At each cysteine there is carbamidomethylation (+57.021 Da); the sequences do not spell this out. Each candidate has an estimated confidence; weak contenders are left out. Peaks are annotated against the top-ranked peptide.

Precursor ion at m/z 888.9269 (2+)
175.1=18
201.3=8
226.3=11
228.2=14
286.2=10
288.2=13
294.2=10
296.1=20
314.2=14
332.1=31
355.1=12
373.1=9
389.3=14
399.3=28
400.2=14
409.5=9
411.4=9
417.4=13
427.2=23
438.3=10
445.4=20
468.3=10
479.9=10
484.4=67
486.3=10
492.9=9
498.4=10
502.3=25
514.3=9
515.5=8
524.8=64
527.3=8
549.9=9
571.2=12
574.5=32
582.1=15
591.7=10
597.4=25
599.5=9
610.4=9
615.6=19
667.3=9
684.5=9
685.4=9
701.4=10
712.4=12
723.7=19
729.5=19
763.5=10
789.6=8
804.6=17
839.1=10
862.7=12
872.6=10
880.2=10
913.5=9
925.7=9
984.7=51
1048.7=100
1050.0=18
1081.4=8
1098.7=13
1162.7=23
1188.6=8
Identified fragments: y1+ +R (175.1); y2+ +I (288.2); y3+ +T (389.3); y5+ +GQ (574.5); y7+ +TE (804.6); y9+ +PM[Oxidation] (1048.7); y9++ (524.8); y10+ +N (1162.7); y10++ (582.1); y13++ +LGL (723.7); b3+ +ESD (332.1); b4+ +L (445.4); b5+ +G (502.3); b6+ +L (615.6); b7+ +N (729.5); y6-H2O+ (685.4); b3-H2O+ (314.2); b5-H2O+ (484.4); b6-H2O+ (597.4); b7-NH3+ (712.4); a4+ (417.4); a7+ (701.4); parent-H2O++ (880.2)
Best hit: ESDLGLNPM[Oxidation]TEGQTIR
Est. probability: 0.99
Modifications: oxidation on M9; Chemical formula: C72H121N21O29S; Share of listed intensity explained: 54%; Backbone bonds with an ion: 10 of 15; Source protein: Ribosome-recycling factor (frr, A9W4H6); Organism: Methylorubrum extorquens; Precursor neutral mass: 1775.839 Da; Stretches of unproven order: E1-D3, P8-M9, T10-E11, G12-Q13

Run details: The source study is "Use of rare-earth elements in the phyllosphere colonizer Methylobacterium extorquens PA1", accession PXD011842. Sample species: Methylorubrum extorquens PA1. Proteins were cut into peptides with trypsin. Fragmentation: HCD; instrument: Orbitrap Fusion. Fragments were measured at unit resolution, so match them within 0.5 m/z.